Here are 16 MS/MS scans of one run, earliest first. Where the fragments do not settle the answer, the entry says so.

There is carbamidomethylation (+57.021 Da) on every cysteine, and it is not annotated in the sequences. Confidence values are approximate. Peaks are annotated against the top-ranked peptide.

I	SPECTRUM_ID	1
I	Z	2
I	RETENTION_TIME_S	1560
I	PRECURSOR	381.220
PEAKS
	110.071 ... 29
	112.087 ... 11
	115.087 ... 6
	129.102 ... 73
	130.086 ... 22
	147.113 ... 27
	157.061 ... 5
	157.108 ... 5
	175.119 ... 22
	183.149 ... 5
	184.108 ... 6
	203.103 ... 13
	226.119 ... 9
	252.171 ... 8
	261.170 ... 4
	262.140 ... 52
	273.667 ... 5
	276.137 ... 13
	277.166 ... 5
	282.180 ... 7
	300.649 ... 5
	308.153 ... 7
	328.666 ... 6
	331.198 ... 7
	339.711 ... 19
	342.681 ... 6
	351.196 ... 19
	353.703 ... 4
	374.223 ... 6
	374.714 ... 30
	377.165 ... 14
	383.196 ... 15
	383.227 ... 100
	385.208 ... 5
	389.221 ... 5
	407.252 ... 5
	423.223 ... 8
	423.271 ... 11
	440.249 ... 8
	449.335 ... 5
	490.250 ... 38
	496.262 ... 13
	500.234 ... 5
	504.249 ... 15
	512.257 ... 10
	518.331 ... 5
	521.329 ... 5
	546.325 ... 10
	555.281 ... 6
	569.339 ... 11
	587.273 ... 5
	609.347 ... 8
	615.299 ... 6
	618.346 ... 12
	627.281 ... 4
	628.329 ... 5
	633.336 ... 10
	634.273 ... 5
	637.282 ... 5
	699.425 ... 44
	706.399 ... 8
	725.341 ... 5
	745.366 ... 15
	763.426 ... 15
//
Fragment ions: -
Top hit: no confident match
Measured neutral mass: 760.425 Da

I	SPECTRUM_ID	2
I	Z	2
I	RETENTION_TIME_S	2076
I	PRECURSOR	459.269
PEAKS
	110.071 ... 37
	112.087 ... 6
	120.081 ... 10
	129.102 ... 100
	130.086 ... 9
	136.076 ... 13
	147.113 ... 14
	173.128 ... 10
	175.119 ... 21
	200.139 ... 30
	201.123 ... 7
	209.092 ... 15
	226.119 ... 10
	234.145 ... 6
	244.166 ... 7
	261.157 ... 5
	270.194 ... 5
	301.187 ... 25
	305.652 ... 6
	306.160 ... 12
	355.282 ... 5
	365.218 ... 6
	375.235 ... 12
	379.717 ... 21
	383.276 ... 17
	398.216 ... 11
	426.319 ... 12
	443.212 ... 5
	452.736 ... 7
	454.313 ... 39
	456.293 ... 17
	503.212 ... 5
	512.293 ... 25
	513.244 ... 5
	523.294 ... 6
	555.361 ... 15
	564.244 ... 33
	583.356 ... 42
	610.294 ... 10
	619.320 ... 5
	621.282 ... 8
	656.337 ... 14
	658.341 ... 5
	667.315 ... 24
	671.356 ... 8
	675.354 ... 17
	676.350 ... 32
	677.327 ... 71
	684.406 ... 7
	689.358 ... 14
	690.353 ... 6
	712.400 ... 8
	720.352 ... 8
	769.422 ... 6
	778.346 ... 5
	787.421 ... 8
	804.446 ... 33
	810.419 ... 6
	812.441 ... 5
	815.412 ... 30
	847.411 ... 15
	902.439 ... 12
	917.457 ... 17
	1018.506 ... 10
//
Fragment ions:
| m/z | ion |
|---|---|
| 147.113 | y1 +K |
| 234.145 | y2 +S |
| 676.350 | y6 |
| 804.446 | y7 +K |
| 129.102 | y1-H2O |
| 130.086 | y1-NH3 |
| 658.341 | y6-H2O |
| 787.421 | y7-NH3 |
Top hit: LKELAESK - 0.65; or IKAEELSK - 0.20
More than one sequence is compatible with the scan.
Measured neutral mass: 916.523 Da
Further peaks fit a co-eluting peptide: AGDYHISR [z=2] - y1 175.119, y3 375.235, y4 512.293, y5 675.354, y7 847.411

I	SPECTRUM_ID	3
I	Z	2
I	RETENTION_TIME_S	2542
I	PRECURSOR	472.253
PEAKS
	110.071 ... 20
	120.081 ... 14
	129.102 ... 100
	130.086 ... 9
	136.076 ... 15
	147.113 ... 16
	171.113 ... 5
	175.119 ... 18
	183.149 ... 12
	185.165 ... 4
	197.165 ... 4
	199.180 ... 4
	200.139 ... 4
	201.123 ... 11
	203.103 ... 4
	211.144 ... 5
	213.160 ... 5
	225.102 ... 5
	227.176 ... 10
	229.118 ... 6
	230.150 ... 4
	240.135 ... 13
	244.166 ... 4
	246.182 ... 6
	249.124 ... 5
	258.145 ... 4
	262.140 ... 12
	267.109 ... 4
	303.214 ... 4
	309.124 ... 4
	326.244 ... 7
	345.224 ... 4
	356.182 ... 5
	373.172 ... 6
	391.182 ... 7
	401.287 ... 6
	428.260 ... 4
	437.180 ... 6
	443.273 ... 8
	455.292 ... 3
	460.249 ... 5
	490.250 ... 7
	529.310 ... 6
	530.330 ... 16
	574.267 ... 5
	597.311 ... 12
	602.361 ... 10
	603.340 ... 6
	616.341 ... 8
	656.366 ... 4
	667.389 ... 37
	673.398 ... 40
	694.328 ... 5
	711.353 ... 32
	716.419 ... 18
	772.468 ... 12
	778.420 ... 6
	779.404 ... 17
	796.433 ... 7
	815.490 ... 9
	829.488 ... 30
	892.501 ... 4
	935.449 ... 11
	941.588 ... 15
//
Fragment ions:
| m/z | ion |
|---|---|
| 175.119 | y1 +R |
| 401.287 | y3 +II |
| 530.330 | y4 +E |
| 667.389 | y5 +H |
| 796.433 | y6 +E |
| 778.420 | y6-H2O |
| 779.404 | y6-NH3 |
| 249.124 | a2 |
| 110.071 | immonium H |
| 120.081 | immonium F |
Top hit: FEHEIIR - 0.90
Modifications: none | Share of listed intensity explained: 21% | Measured neutral mass: 942.491 Da | Residues the ladder does not order: none

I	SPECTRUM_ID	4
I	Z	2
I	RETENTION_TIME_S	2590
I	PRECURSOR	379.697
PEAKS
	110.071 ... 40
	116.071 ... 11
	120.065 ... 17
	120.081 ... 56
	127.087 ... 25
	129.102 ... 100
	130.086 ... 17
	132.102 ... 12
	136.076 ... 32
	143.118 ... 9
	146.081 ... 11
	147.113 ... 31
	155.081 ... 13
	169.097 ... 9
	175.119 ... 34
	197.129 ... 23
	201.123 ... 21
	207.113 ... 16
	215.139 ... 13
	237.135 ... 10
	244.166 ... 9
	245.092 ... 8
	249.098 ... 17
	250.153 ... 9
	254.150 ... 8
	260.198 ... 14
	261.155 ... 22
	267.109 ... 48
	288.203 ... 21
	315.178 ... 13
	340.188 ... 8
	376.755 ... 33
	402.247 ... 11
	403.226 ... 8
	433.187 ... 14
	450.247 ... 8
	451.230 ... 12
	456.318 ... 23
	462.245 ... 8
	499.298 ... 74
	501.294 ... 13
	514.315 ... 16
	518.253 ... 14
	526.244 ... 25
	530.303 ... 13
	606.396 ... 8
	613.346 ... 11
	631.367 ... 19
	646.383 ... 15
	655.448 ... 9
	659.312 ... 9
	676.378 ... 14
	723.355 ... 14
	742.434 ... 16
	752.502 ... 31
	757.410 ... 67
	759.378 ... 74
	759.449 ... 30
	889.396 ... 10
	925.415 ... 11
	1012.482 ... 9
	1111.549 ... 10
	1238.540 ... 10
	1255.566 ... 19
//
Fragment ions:
| m/z | ion |
|---|---|
| 147.113 | y1 +K |
| 659.312 | y6 |
| 197.129 | b2 +VP |
| 254.150 | b3 +G |
| 129.102 | y1-H2O |
| 130.086 | y1-NH3 |
Top hit: VPGGWDK - 0.60
Measured neutral mass: 757.379 Da

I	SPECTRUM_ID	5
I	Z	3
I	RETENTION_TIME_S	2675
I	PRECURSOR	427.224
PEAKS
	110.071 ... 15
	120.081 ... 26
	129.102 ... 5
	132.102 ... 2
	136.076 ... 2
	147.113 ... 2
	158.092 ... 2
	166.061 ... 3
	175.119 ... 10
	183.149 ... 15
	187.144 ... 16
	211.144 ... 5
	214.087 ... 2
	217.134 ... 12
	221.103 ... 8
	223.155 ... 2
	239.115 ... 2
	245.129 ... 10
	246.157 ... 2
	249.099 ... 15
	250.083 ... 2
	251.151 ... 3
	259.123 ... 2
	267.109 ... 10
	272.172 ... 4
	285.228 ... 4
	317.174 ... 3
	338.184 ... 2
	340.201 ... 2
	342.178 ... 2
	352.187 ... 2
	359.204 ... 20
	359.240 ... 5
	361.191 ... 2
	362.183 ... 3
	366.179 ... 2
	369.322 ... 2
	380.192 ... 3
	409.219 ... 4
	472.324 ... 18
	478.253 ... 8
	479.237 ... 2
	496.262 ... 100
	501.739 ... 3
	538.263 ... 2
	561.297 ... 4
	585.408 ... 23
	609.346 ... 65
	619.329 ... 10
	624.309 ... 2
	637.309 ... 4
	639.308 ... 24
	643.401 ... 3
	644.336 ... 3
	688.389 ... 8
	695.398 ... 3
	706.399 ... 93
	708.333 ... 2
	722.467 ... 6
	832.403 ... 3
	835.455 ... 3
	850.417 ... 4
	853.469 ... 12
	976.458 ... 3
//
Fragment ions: -
Top hit: no reliable match
Measured neutral mass: 1278.650 Da
Some peaks fit a peptide that may have been co-isolated: EHILLAR [z=2] - y1 175.119, y2 246.157, b2 267.109, y3 359.240, b3 380.192, y4 472.324, y5 585.408, y6 722.467

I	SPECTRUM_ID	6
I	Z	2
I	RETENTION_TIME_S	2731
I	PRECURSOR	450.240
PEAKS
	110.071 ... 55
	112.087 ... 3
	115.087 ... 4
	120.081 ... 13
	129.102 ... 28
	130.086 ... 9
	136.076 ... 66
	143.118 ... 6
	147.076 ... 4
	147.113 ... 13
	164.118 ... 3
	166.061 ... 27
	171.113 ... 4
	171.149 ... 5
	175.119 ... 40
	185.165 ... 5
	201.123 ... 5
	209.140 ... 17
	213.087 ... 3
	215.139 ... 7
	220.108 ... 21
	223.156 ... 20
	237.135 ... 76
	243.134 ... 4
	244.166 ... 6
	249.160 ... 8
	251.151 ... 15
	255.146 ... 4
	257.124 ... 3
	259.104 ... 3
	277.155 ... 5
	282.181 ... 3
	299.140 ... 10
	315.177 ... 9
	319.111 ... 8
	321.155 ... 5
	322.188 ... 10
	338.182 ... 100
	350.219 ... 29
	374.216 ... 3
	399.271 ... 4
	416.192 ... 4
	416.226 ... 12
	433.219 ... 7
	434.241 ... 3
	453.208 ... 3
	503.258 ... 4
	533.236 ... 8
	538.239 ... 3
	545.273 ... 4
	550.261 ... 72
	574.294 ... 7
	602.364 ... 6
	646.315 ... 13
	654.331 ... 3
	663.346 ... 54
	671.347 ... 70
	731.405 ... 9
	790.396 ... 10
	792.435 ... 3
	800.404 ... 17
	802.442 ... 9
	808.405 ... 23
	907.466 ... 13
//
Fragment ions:
| m/z | ion |
|---|---|
| 175.119 | y1 +R |
| 338.182 | y2 +Y |
| 453.208 | y3 +D |
| 550.261 | y4 +P |
| 663.346 | y5 +I |
| 800.404 | y6 +H |
| 237.135 | b2 +VH |
| 350.219 | b3 +I |
| 321.155 | y2-NH3 |
| 533.236 | y4-NH3 |
| 646.315 | y5-NH3 |
| 209.140 | a2 |
| 213.087 | internal-PD |
| 223.156 | internal-HI-CO |
| 251.151 | internal-HI |
| 110.071 | immonium H |
| 112.087 | immonium R-NH3 |
| 136.076 | immonium Y |
Top hit: VHIPDYR - 0.95
Modifications: none | Share of listed intensity explained: 59% | Measured neutral mass: 898.465 Da | Residues the ladder does not order: none
Further peaks fit a co-eluting peptide: YYIVHPAEAQR [z=3] - y3 374.216, y4 503.258, y5 574.294, y6 671.347, y7 808.405

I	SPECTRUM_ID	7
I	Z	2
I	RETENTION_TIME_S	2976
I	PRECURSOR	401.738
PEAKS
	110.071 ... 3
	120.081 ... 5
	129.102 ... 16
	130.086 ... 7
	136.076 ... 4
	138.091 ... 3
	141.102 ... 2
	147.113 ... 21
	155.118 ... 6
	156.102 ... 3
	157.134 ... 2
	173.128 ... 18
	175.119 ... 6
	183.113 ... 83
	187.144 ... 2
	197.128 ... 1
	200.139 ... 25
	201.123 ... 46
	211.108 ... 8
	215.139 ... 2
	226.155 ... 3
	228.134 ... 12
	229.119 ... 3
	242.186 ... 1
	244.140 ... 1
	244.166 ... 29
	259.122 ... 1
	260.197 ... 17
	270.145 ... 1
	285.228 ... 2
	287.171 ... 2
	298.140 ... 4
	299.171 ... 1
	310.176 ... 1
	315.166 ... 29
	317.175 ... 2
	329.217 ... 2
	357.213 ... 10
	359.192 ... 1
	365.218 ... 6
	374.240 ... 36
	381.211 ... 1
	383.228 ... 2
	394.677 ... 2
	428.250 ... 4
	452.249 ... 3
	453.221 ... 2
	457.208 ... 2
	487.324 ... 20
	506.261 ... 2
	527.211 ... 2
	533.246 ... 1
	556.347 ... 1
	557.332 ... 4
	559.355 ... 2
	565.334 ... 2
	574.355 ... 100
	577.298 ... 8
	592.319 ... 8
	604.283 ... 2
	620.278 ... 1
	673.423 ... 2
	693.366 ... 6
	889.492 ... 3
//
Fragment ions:
| m/z | ion |
|---|---|
| 147.113 | y1 +K |
| 260.197 | y2 +I |
| 374.240 | y3 +N |
| 487.324 | y4 +L |
| 244.166 | y4 2+ |
| 574.355 | y5 +S |
| 673.423 | y6 +V |
| 229.119 | b2 +EV |
| 129.102 | y1-H2O |
| 130.086 | y1-NH3 |
| 242.186 | y2-H2O |
| 357.213 | y3-NH3 |
| 556.347 | y5-H2O |
| 557.332 | y5-NH3 |
| 211.108 | b2-H2O |
| 298.140 | b3-H2O |
| 201.123 | a2 |
| 200.139 | internal-LN-CO |
| 228.134 | internal-LN |
| 315.166 | internal-SLN |
| 428.250 | internal-SLNI |
Top hit: EVSLNIK - 0.95
Modifications: none | Share of listed intensity explained: 65% | Measured neutral mass: 801.461 Da | Residues the ladder does not order: none

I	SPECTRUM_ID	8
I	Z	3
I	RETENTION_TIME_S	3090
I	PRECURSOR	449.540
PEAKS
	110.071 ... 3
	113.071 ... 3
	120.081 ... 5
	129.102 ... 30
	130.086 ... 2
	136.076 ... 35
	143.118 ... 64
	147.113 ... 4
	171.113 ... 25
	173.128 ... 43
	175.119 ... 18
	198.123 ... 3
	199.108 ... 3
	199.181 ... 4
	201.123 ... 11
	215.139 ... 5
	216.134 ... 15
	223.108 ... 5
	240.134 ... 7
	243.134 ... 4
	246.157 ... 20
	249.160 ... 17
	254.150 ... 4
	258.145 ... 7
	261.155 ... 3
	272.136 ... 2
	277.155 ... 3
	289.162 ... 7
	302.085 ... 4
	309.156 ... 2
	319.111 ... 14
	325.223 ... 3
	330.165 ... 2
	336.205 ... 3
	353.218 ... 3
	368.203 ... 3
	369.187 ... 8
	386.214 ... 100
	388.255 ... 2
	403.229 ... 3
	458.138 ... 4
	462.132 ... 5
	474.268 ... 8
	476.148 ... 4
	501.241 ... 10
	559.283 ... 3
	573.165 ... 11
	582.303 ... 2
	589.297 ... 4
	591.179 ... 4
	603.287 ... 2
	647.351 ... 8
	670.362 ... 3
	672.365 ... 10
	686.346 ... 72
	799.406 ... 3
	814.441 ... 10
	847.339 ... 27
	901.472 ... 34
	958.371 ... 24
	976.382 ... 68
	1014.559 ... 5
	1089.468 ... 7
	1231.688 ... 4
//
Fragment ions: -
Top hit: no peptide assigned
Measured neutral mass: 1345.598 Da

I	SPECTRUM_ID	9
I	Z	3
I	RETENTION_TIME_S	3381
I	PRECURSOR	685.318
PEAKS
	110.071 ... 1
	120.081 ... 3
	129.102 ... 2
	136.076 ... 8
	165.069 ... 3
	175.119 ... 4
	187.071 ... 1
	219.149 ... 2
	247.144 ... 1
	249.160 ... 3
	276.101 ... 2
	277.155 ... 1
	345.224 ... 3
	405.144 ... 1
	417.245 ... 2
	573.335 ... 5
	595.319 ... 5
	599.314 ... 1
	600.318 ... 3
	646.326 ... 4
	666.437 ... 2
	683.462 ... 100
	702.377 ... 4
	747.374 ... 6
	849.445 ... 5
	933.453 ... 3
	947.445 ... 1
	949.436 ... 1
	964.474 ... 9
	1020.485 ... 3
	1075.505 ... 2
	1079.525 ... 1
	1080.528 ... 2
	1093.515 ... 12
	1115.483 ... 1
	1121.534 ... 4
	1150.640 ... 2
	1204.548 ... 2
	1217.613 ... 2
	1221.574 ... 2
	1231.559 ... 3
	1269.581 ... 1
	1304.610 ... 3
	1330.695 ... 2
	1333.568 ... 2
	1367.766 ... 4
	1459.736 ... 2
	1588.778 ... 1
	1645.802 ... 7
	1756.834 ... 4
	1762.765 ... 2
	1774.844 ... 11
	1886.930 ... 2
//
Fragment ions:
| m/z | ion |
|---|---|
| 175.119 | y1 +R |
| 595.319 | y5 |
| 1115.483 | b10-H2O |
| 110.071 | immonium H |
| 120.081 | immonium F |
| 136.076 | immonium Y |
Top hit: EFIAEHYGADYYPPEPR - 0.45
Measured neutral mass: 2052.932 Da
Further peaks fit a co-eluting peptide: M[Oxidation]QEDFEGVLER [z=2] - b2 276.101, b3 405.144, y3 417.245, y5 573.335, y6 702.377, y7 849.445, y8 964.474, y9 1093.515, y10 1221.574

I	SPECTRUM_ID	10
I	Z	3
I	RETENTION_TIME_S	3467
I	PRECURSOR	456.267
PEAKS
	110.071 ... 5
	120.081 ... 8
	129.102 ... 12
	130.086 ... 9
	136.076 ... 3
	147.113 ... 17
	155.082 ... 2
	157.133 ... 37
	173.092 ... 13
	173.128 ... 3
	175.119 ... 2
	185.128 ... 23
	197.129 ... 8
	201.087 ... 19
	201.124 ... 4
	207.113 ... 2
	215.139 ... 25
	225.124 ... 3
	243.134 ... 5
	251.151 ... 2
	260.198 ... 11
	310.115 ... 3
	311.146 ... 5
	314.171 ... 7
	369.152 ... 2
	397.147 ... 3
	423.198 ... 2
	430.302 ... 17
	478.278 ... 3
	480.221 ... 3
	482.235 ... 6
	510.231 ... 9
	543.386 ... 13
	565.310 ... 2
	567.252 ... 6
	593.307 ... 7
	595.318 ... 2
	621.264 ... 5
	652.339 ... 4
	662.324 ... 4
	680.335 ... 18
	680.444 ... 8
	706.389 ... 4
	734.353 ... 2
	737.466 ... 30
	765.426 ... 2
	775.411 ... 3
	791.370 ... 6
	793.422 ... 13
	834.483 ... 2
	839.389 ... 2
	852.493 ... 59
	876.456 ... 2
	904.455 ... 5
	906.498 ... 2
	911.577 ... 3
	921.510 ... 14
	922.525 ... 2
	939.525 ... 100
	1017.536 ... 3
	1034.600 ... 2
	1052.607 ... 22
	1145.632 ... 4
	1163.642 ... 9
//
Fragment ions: -
Top hit: none found
Measured neutral mass: 1365.779 Da

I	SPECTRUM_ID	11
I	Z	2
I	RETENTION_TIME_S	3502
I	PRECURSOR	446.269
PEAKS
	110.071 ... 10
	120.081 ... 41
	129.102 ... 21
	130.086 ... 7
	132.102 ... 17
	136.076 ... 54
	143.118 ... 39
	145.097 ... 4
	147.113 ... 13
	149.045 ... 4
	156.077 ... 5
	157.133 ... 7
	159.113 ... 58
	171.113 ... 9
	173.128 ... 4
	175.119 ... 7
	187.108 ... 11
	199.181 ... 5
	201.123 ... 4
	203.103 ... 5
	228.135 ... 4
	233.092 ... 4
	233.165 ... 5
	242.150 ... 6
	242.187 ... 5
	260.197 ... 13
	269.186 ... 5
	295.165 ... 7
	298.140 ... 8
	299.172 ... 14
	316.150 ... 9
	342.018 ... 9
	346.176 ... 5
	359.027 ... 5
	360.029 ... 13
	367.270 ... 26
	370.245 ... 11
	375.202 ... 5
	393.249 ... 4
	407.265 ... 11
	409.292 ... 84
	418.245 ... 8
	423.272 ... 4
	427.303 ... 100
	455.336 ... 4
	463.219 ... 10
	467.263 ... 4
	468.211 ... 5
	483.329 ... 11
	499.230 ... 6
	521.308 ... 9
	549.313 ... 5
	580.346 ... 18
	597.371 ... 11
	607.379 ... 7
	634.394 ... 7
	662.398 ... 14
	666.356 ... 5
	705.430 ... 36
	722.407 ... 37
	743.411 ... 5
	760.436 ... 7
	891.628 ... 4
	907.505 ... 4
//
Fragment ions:
| m/z | ion |
|---|---|
| 147.113 | y1 +K |
| 260.197 | y2 +I |
| 407.265 | y3 +F |
| 521.308 | y4 +N |
| 634.394 | y5 +I |
| 705.430 | y6 +A |
| 187.108 | b2 +SV |
| 129.102 | y1-H2O |
| 130.086 | y1-NH3 |
| 242.187 | y2-H2O |
| 467.263 | b5-H2O |
| 159.113 | a2 |
| 299.172 | internal-AIN |
| 375.202 | internal-INF |
| 120.081 | immonium F |
Top hit: SVAINFIK - 0.95
Modifications: none | Share of listed intensity explained: 28% | Measured neutral mass: 890.523 Da | Residues the ladder does not order: S1-V2

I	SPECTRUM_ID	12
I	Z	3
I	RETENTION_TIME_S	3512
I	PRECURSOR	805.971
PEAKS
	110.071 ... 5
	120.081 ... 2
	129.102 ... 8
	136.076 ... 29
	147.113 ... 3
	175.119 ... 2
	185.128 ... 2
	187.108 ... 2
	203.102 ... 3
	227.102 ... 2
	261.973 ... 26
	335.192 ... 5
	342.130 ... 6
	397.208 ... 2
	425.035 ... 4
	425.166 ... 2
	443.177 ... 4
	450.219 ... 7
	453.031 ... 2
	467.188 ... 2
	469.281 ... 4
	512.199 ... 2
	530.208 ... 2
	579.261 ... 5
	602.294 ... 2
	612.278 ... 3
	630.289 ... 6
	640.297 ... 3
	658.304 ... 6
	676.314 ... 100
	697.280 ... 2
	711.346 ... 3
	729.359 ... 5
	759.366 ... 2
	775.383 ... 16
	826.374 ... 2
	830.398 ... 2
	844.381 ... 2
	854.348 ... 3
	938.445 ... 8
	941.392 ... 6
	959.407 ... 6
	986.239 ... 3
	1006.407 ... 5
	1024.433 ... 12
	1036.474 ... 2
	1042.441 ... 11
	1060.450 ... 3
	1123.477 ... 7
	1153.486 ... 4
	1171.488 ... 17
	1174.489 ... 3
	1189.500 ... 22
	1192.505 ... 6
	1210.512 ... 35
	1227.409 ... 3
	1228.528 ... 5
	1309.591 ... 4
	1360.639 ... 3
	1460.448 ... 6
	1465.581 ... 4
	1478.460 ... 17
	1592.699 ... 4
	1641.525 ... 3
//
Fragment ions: -
Top hit: not identified
Measured neutral mass: 2414.891 Da

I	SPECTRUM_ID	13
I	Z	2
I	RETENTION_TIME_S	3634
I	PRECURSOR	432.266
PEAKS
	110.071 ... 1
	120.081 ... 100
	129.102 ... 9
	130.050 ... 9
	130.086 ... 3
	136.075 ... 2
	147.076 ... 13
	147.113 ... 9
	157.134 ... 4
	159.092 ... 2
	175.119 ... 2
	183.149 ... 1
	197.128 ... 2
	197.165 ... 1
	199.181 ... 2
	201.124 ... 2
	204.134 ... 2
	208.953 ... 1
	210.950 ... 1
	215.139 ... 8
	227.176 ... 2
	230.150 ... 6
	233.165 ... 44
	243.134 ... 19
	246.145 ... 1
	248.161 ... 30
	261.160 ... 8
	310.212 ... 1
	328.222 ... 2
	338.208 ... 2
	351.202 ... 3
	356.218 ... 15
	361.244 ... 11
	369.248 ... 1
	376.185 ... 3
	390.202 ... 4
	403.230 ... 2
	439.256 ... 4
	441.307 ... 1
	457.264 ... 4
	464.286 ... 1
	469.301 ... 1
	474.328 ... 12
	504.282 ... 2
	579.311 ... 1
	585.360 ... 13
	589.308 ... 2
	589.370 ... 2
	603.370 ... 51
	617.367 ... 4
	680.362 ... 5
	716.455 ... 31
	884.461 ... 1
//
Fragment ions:
| m/z | ion |
|---|---|
| 147.113 | y1 +K |
| 248.161 | y2 +T |
| 361.244 | y3 +I |
| 474.328 | y4 +L |
| 603.370 | y5 +E |
| 716.455 | y6 +L |
| 261.160 | b2 +FL |
| 390.202 | b3 +E |
| 129.102 | y1-H2O |
| 130.086 | y1-NH3 |
| 230.150 | y2-H2O |
| 585.360 | y5-H2O |
| 233.165 | a2 |
| 197.128 | internal-IT-H2O |
| 199.181 | internal-LI-CO |
| 215.139 | internal-IT |
| 227.176 | internal-LI |
| 243.134 | internal-LE |
| 310.212 | internal-LIT-H2O |
| 328.222 | internal-LIT |
| 338.208 | internal-LEL-H2O |
| 356.218 | internal-LEL |
| 457.264 | internal-ELIT |
| 469.301 | internal-LELI |
| 120.081 | immonium F |
Top hit: FLELITK - 0.98
Modifications: none | Share of listed intensity explained: 84% | Measured neutral mass: 862.517 Da | Residues the ladder does not order: none

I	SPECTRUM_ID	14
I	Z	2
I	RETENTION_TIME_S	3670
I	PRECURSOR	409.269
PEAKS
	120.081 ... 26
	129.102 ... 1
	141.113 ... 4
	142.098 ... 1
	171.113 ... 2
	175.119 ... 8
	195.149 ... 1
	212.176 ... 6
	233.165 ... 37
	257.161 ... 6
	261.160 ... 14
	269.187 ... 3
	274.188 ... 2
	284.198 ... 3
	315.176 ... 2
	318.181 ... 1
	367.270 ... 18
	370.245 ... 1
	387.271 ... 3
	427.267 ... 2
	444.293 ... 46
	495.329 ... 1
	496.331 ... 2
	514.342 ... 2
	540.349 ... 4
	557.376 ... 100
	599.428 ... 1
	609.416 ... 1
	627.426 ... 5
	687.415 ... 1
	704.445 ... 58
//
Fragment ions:
| m/z | ion |
|---|---|
| 175.119 | y1 +R |
| 274.188 | y2 +V |
| 387.271 | y3 +I |
| 444.293 | y4 +G |
| 557.376 | y5 +I |
| 704.445 | y6 +F |
| 261.160 | b2 +IF |
| 257.161 | y2-NH3 |
| 370.245 | y3-NH3 |
| 427.267 | y4-NH3 |
| 540.349 | y5-NH3 |
| 687.415 | y6-NH3 |
| 233.165 | a2 |
| 171.113 | internal-IG |
| 284.198 | internal-IGI |
| 318.181 | internal-FIG |
| 120.081 | immonium F |
Top hit: IFIGIVR - 0.98
Modifications: none | Share of listed intensity explained: 87% | Measured neutral mass: 816.523 Da | Residues the ladder does not order: none

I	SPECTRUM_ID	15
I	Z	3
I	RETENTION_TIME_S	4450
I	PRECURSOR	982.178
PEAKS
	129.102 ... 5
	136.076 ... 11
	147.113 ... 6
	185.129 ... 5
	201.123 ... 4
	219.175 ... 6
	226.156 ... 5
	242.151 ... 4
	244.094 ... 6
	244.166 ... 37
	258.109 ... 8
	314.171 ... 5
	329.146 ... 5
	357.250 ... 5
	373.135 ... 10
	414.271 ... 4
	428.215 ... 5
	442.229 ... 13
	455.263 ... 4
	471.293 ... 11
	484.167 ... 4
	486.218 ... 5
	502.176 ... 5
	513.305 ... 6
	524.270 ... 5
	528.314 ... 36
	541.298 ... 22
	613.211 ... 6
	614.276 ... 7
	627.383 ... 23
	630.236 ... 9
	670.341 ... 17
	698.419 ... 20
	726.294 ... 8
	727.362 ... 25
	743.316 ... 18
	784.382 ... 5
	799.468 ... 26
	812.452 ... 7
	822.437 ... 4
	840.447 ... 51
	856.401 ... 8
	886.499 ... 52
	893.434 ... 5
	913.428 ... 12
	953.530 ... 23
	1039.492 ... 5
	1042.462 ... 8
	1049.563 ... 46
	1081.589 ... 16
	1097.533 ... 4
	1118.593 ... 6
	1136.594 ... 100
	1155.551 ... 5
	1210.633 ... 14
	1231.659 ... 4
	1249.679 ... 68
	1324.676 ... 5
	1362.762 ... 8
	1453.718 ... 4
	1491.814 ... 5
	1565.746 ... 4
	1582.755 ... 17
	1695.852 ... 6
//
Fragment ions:
| m/z | ion |
|---|---|
| 147.113 | y1 +K |
| 244.166 | y2 +P |
| 357.250 | y3 +L |
| 414.271 | y4 +G |
| 471.293 | y5 +G |
| 528.314 | y6 +G |
| 627.383 | y7 +V |
| 698.419 | y8 +A |
| 799.468 | y9 +T |
| 886.499 | y10 +S |
| 1049.563 | y11 +Y |
| 1136.594 | y12 +S |
| 1249.679 | y13 +I |
| 1362.762 | y14 +I |
| 1491.814 | y15 +E |
| 185.129 | b2 +LA |
| 314.171 | b3 +E |
| 442.229 | b4 +Q |
| 541.298 | b5 +V |
| 670.341 | b6 +E |
| 727.362 | b7 +G |
| 840.447 | b8 +I |
| 953.530 | b9 +L |
| 1081.589 | b10 +Q |
| 1210.633 | b11 +E |
| 1324.676 | b12 +N |
| 1453.718 | b13 +E |
| 1582.755 | b14 +E |
| 1695.852 | b15 +I |
| 129.102 | y1-H2O |
| 226.156 | y2-H2O |
| 1118.593 | y12-H2O |
| 1231.659 | y13-H2O |
| 524.270 | b5-NH3 |
| 822.437 | b8-H2O |
| 1565.746 | b14-NH3 |
| 513.305 | a5 |
| 812.452 | a8 |
| 201.123 | internal-IS |
| 242.151 | internal-LQ |
| 244.094 | internal-EN |
| 258.109 | internal-EQ |
| 329.146 | internal-AEQ |
| 373.135 | internal-ENE |
| 428.215 | internal-AEQV |
| 486.218 | internal-EQVE |
| 502.176 | internal-ENEE |
| 136.076 | immonium Y |
Top hit: LAEQVEGILQENEEIISYSTAVGGGLPK - 0.99
Modifications: none | Share of listed intensity explained: 87% | Measured neutral mass: 2943.512 Da | Residues the ladder does not order: L1-A2

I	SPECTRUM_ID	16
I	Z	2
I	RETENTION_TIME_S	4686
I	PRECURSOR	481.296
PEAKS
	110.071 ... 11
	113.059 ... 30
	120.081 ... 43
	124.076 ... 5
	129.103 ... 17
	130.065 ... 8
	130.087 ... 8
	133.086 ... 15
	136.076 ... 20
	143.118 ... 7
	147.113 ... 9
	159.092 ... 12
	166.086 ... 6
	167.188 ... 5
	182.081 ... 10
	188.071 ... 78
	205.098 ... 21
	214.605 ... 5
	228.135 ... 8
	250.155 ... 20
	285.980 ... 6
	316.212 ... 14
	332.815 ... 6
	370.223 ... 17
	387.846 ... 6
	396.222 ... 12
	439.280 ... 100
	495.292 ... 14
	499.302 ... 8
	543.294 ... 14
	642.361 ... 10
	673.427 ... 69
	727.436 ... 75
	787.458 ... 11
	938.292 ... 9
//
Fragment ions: -
Top hit: none found
Measured neutral mass: 960.577 Da

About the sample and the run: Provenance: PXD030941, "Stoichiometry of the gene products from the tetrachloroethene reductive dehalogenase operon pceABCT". The digesting enzyme was trypsin. MS used: Orbitrap Exploris 480.